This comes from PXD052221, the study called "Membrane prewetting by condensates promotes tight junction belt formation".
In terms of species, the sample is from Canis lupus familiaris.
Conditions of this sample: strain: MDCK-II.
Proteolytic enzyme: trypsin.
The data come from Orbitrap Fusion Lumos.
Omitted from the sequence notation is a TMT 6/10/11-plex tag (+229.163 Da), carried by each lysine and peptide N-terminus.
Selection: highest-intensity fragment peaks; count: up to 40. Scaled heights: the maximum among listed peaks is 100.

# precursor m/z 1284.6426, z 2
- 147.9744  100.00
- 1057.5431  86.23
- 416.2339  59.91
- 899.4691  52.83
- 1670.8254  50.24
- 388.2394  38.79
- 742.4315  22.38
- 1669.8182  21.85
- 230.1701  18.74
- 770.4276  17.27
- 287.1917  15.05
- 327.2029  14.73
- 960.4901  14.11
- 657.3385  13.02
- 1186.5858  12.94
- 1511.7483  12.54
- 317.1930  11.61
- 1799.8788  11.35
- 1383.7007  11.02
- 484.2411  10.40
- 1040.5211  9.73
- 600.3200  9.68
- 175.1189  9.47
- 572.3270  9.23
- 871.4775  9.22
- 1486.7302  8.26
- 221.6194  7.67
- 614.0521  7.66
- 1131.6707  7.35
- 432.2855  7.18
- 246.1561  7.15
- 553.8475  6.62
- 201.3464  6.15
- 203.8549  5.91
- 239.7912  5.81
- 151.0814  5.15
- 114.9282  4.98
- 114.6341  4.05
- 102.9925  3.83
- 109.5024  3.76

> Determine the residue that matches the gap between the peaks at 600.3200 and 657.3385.
The step is 57.0185; glycine (G) has residue mass 57.0215 and matches it.

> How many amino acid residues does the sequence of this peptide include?
Peptide length = 24 residues.

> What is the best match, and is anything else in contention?
- GEPSGIEPSGLEEPPGAFAAEAAR (0.99)

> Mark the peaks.
175.1189  y1
230.1701  intact tag
246.1561  y2
287.1917  b1
317.1930  y3
388.2394  a2
416.2339  b2
484.2411  int. PSGIE
572.3270  a4
600.3200  b4
657.3385  b5
742.4315  a6
770.4276  b6
871.4775  a7
899.4691  b7
960.4901  y10
1040.5211  y11-17
1057.5431  y11
1186.5858  y12
1511.7483  b13
1669.8182  y17

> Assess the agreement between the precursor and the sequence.
From the calculated m/z, 1284.6426, an error of 0.0 ppm follows.

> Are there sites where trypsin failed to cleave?
The peptide contains none.

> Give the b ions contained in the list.
b1, b2, b4, b5, b6, b7 and b13.